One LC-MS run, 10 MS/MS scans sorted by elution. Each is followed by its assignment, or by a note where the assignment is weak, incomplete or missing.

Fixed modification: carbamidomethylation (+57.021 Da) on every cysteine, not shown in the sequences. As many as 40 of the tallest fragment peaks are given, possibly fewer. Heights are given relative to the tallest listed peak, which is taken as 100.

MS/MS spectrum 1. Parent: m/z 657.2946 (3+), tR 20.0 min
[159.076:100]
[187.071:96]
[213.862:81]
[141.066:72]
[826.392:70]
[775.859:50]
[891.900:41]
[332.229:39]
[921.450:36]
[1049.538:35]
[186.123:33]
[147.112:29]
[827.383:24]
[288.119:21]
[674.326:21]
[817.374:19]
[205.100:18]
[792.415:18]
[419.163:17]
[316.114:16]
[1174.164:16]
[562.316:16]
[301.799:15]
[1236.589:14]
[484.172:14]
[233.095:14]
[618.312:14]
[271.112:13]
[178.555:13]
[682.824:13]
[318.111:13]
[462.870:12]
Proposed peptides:
1) GEMTGEEGEKETETEGKK with an M+1 precursor | 99%
Bond coverage: 11 of 17
Neutral mass: 1968.862 Da (M+1 peak)
Order taken from the database: G1-E2, G5-E6, G8-E9, T12-E13, T14-E15, G16-K17
Peak labels: 147.112 (y1), 332.229 (y3), 562.316 (y5), 792.415 (y7), 921.450 (y8), 1049.538 (y9), 618.312 (y11 2+), 682.824 (y12 2+), 775.859 (y14 2+), 826.392 (y15 2+), 891.900 (y16 2+), 187.071 (b2), 318.111 (b3), 419.163 (b4), 674.326 (y6-NH3), 817.374 (y15-H2O 2+), 159.076 (a2), 186.123 (int GK), 205.100 (int MT-CO), 233.095 (int MT), 288.119 (int TGE), 316.114 (int GEE)

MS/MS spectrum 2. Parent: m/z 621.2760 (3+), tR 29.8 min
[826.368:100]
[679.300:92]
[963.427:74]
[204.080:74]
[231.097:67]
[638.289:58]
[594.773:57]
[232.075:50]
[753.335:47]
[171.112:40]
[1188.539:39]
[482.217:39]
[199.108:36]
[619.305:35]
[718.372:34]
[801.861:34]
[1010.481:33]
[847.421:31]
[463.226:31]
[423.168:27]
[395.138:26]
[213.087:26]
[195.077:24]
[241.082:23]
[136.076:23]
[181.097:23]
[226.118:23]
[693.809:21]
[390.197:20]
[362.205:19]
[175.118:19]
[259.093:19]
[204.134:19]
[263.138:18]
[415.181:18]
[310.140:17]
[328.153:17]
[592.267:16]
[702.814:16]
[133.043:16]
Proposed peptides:
1) EEPTESPQHFSESNSR with an M+1 precursor | 90%
Bond coverage: 11 of 15
Neutral mass: 1860.806 Da (M+1 peak)
Order taken from the database: P7-Q8, S13-S15
Peak labels: 175.118 (y1), 463.226 (y4), 592.267 (y5), 679.300 (y6), 826.368 (y7), 963.427 (y8), 482.217 (y8 2+), 1188.539 (y10), 594.773 (y10 2+), 638.289 (y11 2+), 702.814 (y12 2+), 753.335 (y13 2+), 801.861 (y14 2+), 259.093 (b2), 693.809 (y12-H2O 2+), 241.082 (b2-H2O), 231.097 (a2), 328.153 (a3), 171.112 (int PT-CO), 181.097 (int PT-H2O), 199.108 (int PT), 226.118 (int PQ), 415.181 (int PTES)

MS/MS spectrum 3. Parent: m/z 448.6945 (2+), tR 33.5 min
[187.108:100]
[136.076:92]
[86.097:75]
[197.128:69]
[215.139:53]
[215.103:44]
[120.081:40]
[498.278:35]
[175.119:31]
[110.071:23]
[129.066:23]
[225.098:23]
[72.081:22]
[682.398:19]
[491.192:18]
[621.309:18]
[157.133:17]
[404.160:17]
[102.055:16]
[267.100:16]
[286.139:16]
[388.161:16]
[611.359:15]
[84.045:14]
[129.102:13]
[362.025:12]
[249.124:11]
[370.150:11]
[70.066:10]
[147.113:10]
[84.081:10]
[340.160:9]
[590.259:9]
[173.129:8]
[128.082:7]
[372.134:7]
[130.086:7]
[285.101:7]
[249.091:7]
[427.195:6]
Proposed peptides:
1) EIYSHM[+15.9949]T | 60%
Neutral mass: 895.374 Da
Peak labels: 267.100 (y2), 404.160 (y3), 491.192 (y4), 249.091 (y2-H2O), 340.160 (y3-CH4SO), 427.195 (y4-CH4SO), 590.259 (y5-CH4SO), 102.055 (a1), 215.139 (a2), 370.150 (int YSH-H2O), 372.134 (int SHM[+15.9949]), 388.161 (int YSH), 84.045 (immonium E-H2O), 86.097 (immonium L/I), 110.071 (immonium H), 136.076 (immonium Y)

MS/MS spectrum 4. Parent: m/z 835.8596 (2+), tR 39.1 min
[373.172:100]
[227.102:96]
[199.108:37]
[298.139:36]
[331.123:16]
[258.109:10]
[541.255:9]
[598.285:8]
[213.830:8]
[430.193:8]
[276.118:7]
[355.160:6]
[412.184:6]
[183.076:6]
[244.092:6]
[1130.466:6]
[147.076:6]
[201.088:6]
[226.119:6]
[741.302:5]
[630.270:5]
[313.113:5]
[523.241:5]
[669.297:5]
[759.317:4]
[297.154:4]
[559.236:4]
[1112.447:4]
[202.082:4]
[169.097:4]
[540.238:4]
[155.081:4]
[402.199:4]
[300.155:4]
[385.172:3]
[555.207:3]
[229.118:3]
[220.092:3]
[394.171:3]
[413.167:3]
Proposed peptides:
1) SNQ[+0.9840]VEAEGADAGPAPEAG | 50%
2) SN[+0.9840]QVEAEGADAGPAPEAG | 45%
Neutral mass: 1669.705 Da
Peak labels, assuming the first: 147.076 (y2), 276.118 (y3), 373.172 (y4), 541.255 (y6), 598.285 (y7), 202.082 (b2), 331.123 (b3), 430.193 (b4), 559.236 (b5), 630.270 (b6), 759.317 (b7), 1130.466 (b12), 258.109 (y3-H2O), 355.160 (y4-H2O), 523.241 (y6-H2O), 313.113 (b3-H2O), 412.184 (b4-H2O), 413.167 (b4-NH3), 741.302 (b7-H2O), 1112.447 (b12-H2O), 402.199 (a4), 155.081 (int GP), 169.097 (int PA), 183.076 (int EA-H2O), 199.108 (int PE-CO), 201.088 (int EA), 226.119 (int AGP), 227.102 (int PE), 229.118 (int Q[+0.9840]V), 244.092 (int NQ[+0.9840]), 297.154 (int AGPA), 298.139 (int APE), 300.155 (int VEA)

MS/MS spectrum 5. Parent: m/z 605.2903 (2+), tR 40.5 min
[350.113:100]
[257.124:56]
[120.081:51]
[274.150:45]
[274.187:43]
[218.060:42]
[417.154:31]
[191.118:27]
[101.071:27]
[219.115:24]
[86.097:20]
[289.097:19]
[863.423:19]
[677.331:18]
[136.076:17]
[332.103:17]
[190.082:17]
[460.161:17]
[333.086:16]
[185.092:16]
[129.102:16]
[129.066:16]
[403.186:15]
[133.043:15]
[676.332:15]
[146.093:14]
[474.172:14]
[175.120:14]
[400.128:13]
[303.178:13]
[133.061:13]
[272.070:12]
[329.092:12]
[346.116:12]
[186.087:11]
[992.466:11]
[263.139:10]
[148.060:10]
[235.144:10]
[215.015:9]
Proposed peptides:
1) FAESVTEGDVR | 50%
Neutral mass: 1208.566 Da
Peak labels: 175.120 (y1), 274.187 (y2), 676.332 (y6), 219.115 (b2), 191.118 (a2), 120.081 (immonium F)

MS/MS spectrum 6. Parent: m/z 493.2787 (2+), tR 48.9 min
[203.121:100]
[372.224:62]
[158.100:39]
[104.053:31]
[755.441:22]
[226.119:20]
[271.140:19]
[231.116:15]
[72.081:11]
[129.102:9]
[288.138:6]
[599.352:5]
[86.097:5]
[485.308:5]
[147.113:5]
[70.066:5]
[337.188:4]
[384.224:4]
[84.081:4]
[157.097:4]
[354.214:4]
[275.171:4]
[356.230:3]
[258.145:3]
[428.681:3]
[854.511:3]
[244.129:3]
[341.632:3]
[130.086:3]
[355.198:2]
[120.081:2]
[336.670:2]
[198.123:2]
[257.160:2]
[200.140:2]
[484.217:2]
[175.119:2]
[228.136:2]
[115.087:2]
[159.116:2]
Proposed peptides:
1) MVGVNLPQK | 99%
Bond coverage: 8 of 8
Neutral mass: 984.543 Da
Termini: one end was not made by the enzyme
Order taken from the database: none
Peak labels: 147.113 (y1), 275.171 (y2), 372.224 (y3), 485.308 (y4), 599.352 (y5), 755.441 (y7), 854.511 (y8), 231.116 (b2), 288.138 (b3), 129.102 (y1-H2O), 130.086 (y1-NH3), 257.160 (y2-H2O), 258.145 (y2-NH3), 354.214 (y3-H2O), 355.198 (y3-NH3), 484.217 (b5-NH3), 203.121 (a2), 157.097 (int VG), 198.123 (int PQ-CO), 200.140 (int NL-CO), 226.119 (int PQ), 228.136 (int NL), 271.140 (int GVN), 384.224 (int GVNL), 70.066 (immonium P), 72.081 (immonium V), 84.081 (immonium K-NH3), 86.097 (immonium L/I), 104.053 (immonium M)

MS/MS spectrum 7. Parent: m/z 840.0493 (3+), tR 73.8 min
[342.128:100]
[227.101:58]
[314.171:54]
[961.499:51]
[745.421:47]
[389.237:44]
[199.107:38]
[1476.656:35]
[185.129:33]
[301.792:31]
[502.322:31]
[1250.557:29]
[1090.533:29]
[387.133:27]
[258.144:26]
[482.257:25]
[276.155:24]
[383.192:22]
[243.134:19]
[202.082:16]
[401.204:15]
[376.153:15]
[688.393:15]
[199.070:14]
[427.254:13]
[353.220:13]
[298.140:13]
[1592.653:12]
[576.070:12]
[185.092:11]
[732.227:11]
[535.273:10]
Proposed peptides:
1) ALESVSNPEDPECESEGWLLEK | 99%
Bond coverage: 12 of 21
Neutral mass: 2517.126 Da
Termini: one end was not made by the enzyme
Order taken from the database: A1-L2, V5-D10, P11-E12, S15-E16, E21-K22
Peak labels: 276.155 (y2), 389.237 (y3), 502.322 (y4), 688.393 (y5), 745.421 (y6), 961.499 (y8), 1090.533 (y9), 1250.557 (y10), 1476.656 (y12), 185.129 (b2), 314.171 (b3), 401.204 (b4), 258.144 (y2-H2O), 383.192 (b4-H2O), 482.257 (b5-H2O), 199.107 (int PE-CO), 202.082 (int SN), 227.101 (int PE), 243.134 (int LE), 342.128 (int PED), 387.133 (int PEC)

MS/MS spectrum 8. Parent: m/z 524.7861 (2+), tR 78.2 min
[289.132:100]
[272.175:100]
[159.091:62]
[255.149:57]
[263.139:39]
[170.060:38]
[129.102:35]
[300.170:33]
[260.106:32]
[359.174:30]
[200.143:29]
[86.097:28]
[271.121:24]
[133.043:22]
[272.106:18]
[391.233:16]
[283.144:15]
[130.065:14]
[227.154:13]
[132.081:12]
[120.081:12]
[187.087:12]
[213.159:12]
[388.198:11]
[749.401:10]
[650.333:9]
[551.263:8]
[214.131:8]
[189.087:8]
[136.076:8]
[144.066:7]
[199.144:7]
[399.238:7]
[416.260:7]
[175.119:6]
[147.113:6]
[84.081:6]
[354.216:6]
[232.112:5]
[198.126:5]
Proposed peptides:
1) WLVVCKPF | 99%
Bond coverage: 5 of 7
Neutral mass: 1047.558 Da
Termini: one end was not made by the enzyme
Order taken from the database: W1-L2, P7-F8
Peak labels: 263.139 (y2), 391.233 (y3), 551.263 (y4), 650.333 (y5), 749.401 (y6), 300.170 (b2), 399.238 (b3), 272.175 (a2), 359.174 (int VVC), 388.198 (int VCK), 84.081 (immonium K-NH3), 86.097 (immonium L/I), 120.081 (immonium F), 133.043 (immonium C(cam)), 159.091 (immonium W)

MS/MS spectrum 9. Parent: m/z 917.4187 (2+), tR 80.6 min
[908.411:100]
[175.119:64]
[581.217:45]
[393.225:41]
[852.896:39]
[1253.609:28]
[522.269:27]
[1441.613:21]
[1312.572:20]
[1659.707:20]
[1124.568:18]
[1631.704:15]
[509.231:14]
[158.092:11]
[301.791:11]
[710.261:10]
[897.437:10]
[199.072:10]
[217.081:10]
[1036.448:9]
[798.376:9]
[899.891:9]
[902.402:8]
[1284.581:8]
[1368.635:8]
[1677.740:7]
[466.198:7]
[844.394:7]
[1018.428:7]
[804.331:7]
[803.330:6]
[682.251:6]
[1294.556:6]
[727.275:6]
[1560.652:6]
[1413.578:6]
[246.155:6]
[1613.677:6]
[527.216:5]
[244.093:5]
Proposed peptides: none found
Neutral mass: 1832.823 Da

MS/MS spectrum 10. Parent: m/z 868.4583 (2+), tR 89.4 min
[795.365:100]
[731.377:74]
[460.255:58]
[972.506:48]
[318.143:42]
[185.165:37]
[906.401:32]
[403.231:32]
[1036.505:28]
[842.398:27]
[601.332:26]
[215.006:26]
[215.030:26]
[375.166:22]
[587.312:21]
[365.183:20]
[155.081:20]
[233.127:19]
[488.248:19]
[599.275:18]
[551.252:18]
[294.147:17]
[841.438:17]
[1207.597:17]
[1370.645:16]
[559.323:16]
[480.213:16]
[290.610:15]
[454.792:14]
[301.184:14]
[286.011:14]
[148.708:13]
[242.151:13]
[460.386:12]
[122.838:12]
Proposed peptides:
1) IVGPYGILQPFADAM[+15.9949]K | 90%
Bond coverage: 7 of 15
Neutral mass: 1734.902 Da
Termini: one end was not made by the enzyme
Order taken from the database: I1-G6, L8-Q9, P10-F11, M15-K16
Peak labels: 294.147 (y2), 365.183 (y3), 480.213 (y4), 551.252 (y5), 795.365 (y7), 1036.505 (y9), 587.312 (b6), 301.184 (y3-CH4SO), 906.401 (y8-NH3), 972.506 (y9-CH4SO), 185.165 (a2), 559.323 (a6), 318.143 (int GPY), 375.166 (int GPYG)

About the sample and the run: Species listed for the study: Bos taurus and Mus musculus. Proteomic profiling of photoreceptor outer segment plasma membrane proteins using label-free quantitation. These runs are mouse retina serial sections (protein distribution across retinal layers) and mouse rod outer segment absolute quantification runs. Sample details: material: retina serial section; section number: 3. Proteins were digested with trypsin. MS/MS on Q Exactive HF, fragmentation by HCD.